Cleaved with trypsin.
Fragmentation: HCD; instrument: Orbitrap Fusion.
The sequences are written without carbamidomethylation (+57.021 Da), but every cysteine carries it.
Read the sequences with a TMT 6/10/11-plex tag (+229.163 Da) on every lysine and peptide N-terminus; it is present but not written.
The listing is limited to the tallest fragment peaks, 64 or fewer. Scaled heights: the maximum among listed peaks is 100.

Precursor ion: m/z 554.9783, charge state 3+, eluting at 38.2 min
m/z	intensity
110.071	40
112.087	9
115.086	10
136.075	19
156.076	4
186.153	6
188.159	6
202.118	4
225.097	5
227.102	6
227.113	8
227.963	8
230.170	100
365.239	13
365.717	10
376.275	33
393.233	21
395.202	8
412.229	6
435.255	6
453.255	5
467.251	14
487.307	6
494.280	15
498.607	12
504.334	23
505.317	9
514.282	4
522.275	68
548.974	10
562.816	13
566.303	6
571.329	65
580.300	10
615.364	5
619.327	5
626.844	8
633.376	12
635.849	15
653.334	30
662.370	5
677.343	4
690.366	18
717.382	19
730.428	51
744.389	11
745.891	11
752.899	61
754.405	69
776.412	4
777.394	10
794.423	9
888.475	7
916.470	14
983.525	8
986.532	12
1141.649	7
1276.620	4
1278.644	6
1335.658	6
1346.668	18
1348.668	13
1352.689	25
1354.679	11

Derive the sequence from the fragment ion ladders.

With a charge of 3+, the precursor at m/z 554.9783 amounts to 1661.913 Da as a neutral molecule.

From the C-terminus, the y series, with water plus one proton (19.018) as its origin:
y1 376.275: +357.257 = K(+229.16)
y2 504.334: +128.059 = Q
y3 633.376: +129.042 = E
y4 730.428: +97.052 = P
y? 1141.649: +411.221 = a gap of unknown composition
Last y ion to whole peptide (MH+): 521.27 = a gap that may be E + Y, after taking off the terminal +229.16 (this step gives no order)

b ions: N-terminus first, starting mass one proton (1.007):
b1 393.233: +392.226 = Y with the terminal +229.16
b2 522.275: +129.042 = E
b3 619.327: +97.052 = P
b4 690.366: +71.039 = A
b5 777.394: +87.028 = S

Given the precursor mass, the b ion at 777.394 and the y ion at 730.428 break bonds that are 156.11 apart: R

It matches YEPASRPEQK, which is 1661.914 Da by calculation.

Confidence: 0.99
Assignments:
* 112.09 = immonium R-NH3
* 136.08 = immonium Y
* 227.10 = int EP
* 230.17 = tag ion
* 365.24 = a1
* 365.72 = y4^2+
* 376.28 = y1
* 393.23 = b1
* 412.23 = int PASR
* 435.26 = y5-NH3^2+
* 467.25 = b6^2+
* 487.31 = y2-NH3
* 494.28 = a2
* 504.33 = y2
* 522.28 = b2
* 548.97 = p-H2O^3+
* 562.82 = y8-NH3^2+
* 571.33 = y8^2+
* 580.30 = b8^2+
* 615.36 = y3-H2O
* 619.33 = b3
* 626.84 = y9-H2O^2+
* 633.38 = y3
* 635.85 = y9^2+
* 662.37 = a4
* 690.37 = b4
* 730.43 = y4
* 777.39 = b5
* 916.47 = b6-NH3
* 1141.65 = y8